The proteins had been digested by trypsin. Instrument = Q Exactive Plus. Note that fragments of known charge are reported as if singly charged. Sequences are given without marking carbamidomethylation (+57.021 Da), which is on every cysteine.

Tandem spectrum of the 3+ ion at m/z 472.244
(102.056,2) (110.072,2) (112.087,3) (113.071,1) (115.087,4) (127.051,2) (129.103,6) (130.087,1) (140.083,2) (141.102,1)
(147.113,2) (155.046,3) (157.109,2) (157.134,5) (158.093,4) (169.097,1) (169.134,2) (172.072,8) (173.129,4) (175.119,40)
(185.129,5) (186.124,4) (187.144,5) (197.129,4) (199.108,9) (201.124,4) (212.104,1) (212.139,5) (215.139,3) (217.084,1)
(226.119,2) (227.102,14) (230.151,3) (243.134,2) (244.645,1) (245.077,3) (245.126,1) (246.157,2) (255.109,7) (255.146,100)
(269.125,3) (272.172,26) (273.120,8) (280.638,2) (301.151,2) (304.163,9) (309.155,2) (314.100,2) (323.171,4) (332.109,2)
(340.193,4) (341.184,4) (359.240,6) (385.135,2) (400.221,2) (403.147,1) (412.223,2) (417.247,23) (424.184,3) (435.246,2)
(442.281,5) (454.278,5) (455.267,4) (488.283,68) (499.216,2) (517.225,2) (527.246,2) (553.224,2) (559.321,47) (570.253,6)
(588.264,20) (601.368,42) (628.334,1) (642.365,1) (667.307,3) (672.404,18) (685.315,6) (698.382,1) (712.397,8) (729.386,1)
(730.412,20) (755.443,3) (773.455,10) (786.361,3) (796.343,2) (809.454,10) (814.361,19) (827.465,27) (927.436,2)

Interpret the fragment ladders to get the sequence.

For precursor m/z 472.244 and charge 3+: neutral mass 1413.710 Da.

From the C-terminus, the y series, with water plus one proton (19.018) as its origin:
y1 175.119: +156.101 = R
y2 304.163: +129.044 = E
y3 417.247: +113.084 = L/I
y4 488.283: +71.036 = A
y5 601.368: +113.085 = L/I
y6 730.412: +129.044 = E
y7 827.465: +97.053 = P
Step from the last y ion to MH+: 587.25 = residues not identified by this step

b ions in order from the N-terminus, measured from a proton (1.007):
b2 186.124: +185.117 = maybe G + K; order not shown
b3 301.151: +115.027 = D
b5 517.225: +216.074 = maybe D + T, or E + S; order not shown
b6 588.264: +71.039 = A
b7 685.315: +97.051 = P
b8 814.361: +129.046 = E
b9 927.436: +113.075 = L/I

Together the steps give [gap 185.117]D[gap 216.074]APELALER, with each open stretch written as its mass. Any L could be I.

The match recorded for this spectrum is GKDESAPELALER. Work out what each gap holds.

- GK: calculated 185.116, observed 185.117
- ES: calculated 216.075, observed 216.074
Its calculated mass is 1413.710 Da, and the precursor gives 1413.710.

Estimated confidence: very high
Annotated peaks: imm(E) at 102.06, imm(R-NH3) at 112.09, y1-H2O at 157.11, int. LA-CO at 157.13, y1-NH3 at 158.09, b2-NH3 at 169.10, y1 at 175.12, int. LA at 185.13, b2 at 186.12, int. PE-CO at 199.11, int. EL-CO at 215.14, int. ES at 217.08, int. PE at 227.10, int. EL at 243.13, y4++ at 244.65, int. DE at 245.08, b3 at 301.15, y2 at 304.16, int. DES-H2O at 314.10, int. DES at 332.11, y3-NH3 at 400.22, int. DESA at 403.15, y3 at 417.25, y4 at 488.28, b5-H2O at 499.22, b5 at 517.23, b6-H2O at 570.25, b6 at 588.26, y5 at 601.37, b7-H2O at 667.31, b7 at 685.32, y6-H2O at 712.40, y6 at 730.41, a8 at 786.36, b8-H2O at 796.34, y7-H2O at 809.45, b8 at 814.36, y7 at 827.47, b9 at 927.44